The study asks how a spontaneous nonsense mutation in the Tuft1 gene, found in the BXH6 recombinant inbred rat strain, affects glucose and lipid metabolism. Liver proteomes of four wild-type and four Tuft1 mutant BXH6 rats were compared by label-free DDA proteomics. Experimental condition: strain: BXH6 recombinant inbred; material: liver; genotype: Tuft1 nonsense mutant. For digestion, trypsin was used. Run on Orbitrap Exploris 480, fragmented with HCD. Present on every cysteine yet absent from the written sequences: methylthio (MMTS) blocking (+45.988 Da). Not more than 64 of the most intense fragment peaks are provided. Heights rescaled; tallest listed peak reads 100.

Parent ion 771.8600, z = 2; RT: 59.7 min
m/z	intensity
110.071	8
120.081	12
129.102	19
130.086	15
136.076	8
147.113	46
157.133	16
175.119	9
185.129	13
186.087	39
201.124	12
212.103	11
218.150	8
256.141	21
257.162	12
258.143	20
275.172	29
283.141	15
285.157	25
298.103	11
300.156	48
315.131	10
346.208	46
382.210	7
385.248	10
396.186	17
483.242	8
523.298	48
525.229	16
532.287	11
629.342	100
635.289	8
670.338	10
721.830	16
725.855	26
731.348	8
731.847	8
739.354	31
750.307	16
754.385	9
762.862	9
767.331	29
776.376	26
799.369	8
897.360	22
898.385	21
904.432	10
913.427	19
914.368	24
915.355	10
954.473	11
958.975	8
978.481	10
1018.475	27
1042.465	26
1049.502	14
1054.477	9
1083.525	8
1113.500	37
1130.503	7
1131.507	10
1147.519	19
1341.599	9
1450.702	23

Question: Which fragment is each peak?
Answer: 129.102 [y1-H2O]; 130.086 [y1-NH3]; 147.113 [y1]; 257.162 [y2-H2O]; 258.143 [y2-NH3]; 275.172 [y2]; 285.157 [int. VGQ]; 315.131 [int. GQE]; 346.208 [y3]; 396.186 [b4]; 525.229 [b5]; 532.287 [y4]; 629.342 [y5]; 750.307 [b7-NH3]; 767.331 [b7]; 776.376 [y6]; 904.432 [y7]; 914.368 [b8]; 954.473 [y8-CH4SO]; 1018.475 [y8]; 1083.525 [y9-CH4SO]; 1130.503 [y9-NH3]; 1131.507 [y9-NH3 M+1]; 1147.519 [y9]

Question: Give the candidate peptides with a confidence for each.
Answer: (-17.03)-QVGQENQM(+15.99)PWAQK 0.99

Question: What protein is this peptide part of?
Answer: Maleylacetoacetate isomerase (Gstz1, P57113), residues 121 to 133.

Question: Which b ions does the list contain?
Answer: b4, b5, b7 and b8.

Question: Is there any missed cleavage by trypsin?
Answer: None present.